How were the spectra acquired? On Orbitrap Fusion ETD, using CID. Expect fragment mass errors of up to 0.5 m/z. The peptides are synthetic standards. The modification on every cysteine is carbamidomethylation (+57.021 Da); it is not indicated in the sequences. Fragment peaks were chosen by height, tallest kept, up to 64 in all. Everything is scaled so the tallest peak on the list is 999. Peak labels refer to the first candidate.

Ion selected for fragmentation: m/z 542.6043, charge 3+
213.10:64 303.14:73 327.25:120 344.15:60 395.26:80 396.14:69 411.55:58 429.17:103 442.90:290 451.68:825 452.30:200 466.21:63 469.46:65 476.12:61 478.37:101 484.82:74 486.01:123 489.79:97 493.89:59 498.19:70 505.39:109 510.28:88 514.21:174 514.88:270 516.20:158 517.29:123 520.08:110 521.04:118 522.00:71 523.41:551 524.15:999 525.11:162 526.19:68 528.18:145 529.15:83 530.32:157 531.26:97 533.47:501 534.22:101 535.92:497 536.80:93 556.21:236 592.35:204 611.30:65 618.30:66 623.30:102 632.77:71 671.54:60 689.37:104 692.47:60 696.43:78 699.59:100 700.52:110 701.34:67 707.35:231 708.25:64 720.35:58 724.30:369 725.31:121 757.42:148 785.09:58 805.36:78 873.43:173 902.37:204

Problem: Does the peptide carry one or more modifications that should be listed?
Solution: Modifications to report: none.

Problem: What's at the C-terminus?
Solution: K, that is, lysine.

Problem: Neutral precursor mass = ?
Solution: 1624.791 Da, which is the difference m/z − 1.00728 multiplied by 3.

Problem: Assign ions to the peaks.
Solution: {"498.19": "y4", "805.36": "y7 +GSY", "902.37": "y8 +P", "451.68": "y8^2", "535.92": "y10^2 +PA", "592.35": "y11^2 +I", "707.35": "y13^2 +MV", "213.10": "b2 +PD", "344.15": "b3 +M", "556.21": "b5 +VI", "724.30": "b7 +PA", "528.18": "a5", "725.31": "b7 isotope"}

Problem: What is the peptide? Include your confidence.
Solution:
* PDMVIPAPGSYDVHK, 0.99

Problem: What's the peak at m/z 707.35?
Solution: The ion y13^2 accounts for m/z 707.35: the last 13 residues (MVIPAPGSYDVHK), charge 2+.

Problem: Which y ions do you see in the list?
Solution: y4, y7, y8, y10, y11 and y13.